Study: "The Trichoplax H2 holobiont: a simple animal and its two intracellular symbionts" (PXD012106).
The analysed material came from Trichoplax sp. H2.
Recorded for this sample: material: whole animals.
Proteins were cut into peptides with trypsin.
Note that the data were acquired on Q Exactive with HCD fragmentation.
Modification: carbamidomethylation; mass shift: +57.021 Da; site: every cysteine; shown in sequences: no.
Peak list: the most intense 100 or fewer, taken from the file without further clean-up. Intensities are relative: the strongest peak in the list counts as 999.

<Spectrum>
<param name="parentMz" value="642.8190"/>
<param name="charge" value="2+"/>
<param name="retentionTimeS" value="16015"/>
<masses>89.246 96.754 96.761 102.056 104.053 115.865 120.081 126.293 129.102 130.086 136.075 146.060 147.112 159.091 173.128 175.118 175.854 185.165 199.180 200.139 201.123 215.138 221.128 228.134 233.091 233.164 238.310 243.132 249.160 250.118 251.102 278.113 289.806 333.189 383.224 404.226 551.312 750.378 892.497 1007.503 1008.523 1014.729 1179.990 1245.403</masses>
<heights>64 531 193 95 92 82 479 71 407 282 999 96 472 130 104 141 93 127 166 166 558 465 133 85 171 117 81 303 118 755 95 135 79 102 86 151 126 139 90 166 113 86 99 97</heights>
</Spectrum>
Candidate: NYDELVFAWK (prob. 98%)
Molecular formula: C62H85N13O17 | Monoisotopic mass: 1283.6186 Da | Cleavages seen: 5 of 9 | From protein: Angiotensin-converting enzyme (TRIADDRAFT_37492, B3RUA8) | Residues: 65-74 | Observed mass: 1283.623 Da | Stretches of unproven order: N1-Y2, E4-F7
Assigned peaks: 102.056 -> E immonium, 120.081 -> F immonium, 129.102 -> y1-H2O, 130.086 -> y1-NH3, 136.075 -> Y immonium, 147.112 -> y1, 159.091 -> W immonium, 215.138 -> internal EL-CO, 243.132 -> internal EL, 250.118 -> a2, 278.113 -> b2, 333.189 -> y2, 404.226 -> y3, 892.497 -> y7, 1007.503 -> y8